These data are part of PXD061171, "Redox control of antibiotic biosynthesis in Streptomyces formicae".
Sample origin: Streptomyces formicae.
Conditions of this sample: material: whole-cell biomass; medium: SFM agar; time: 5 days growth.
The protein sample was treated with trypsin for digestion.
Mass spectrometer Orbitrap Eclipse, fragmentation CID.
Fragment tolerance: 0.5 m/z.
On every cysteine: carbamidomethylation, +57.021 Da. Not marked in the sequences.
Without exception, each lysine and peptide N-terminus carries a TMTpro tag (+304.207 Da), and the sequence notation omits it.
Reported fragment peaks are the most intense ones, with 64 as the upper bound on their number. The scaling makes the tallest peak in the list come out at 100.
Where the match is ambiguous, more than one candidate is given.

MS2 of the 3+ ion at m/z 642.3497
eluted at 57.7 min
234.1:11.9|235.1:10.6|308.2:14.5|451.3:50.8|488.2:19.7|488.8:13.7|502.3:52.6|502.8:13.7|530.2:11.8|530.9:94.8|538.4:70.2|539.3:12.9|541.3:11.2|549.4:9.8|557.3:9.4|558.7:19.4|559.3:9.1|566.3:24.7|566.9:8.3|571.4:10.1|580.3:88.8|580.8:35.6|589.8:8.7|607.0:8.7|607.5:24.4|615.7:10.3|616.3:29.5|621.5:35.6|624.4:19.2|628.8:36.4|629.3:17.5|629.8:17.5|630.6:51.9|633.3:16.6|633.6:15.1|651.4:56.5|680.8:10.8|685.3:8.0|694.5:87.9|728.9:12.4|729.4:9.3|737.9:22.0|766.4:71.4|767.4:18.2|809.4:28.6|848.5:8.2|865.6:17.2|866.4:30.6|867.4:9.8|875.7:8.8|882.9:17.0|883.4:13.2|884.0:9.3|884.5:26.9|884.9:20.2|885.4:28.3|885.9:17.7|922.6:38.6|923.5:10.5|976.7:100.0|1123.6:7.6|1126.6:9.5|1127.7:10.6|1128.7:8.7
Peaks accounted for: 451.3: y1 +K | 538.4: y2 +S | 651.4: y3 +L | 766.4: y4 +D | 865.6: y5 +V | 922.6: y6 +G | 558.7: y8^2 +GH | 616.3: y9^2 +N(deam) | 809.4: b4 | 866.4: b5 +G | 502.3: b6^2 +H | 694.5: b10^2 | 571.4: b8-18^2 | 628.8: b9-18^2 | 685.3: b10-18^2 | 728.9: b11-18^2 | 580.3: b2 or b8^2 | 737.9: b11^2 or y11-18^2 | 848.5: y5-17 or b5-18 | 539.3: y2 M+1 | 767.4: y4 M+1 | 867.4: b5 M+1 | 923.5: y6 M+1
Sequences that fit:
1. QFNN(deam)GHGVDLSK | 0.80
2. Q(deam)FNNGHGVDLSK | 0.10
3. QFN(deam)NGHGVDLSK | 0.05
Observed mass: 1924.027 Da